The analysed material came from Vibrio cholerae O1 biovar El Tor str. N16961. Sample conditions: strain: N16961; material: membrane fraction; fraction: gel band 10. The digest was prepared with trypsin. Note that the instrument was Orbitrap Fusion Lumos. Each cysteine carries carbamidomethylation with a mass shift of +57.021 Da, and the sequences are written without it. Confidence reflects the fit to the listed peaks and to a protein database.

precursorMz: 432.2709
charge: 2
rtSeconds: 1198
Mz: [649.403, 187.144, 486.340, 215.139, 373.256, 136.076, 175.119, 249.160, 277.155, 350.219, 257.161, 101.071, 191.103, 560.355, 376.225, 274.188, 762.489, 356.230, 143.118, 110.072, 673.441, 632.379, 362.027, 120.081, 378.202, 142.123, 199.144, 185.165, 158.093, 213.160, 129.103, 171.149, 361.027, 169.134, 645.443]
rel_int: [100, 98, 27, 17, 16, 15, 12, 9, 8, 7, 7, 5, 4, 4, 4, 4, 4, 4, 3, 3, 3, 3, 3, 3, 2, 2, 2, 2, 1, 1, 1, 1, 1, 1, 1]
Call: TLYLVVR (0.99)
Formula: C41H70N10O10; Calculated mass: 862.5276 Da; Matched intensity: 89%; Protein match: peptidase Do (VC_0566, Q9KUF5); Residues: 450-456; Taxon: Vibrio cholerae; Neutral mass: 862.527 Da; Residues whose order the peaks leave open: none
Peak assignments:
y1 175.119
y2 274.188
y3 373.256
y4 486.340
y5 649.403
y6 762.489
b2 215.139
b3 378.202
y1-NH3 158.093
y2-NH3 257.161
y3-NH3 356.230
y5-NH3 632.379
a2 187.144
internal VV-CO 171.149
internal LV-CO 185.165
internal VV 199.144
internal LV 213.160
internal LY-CO 249.160
internal LY 277.155
internal YLV 376.225
Y immonium 136.076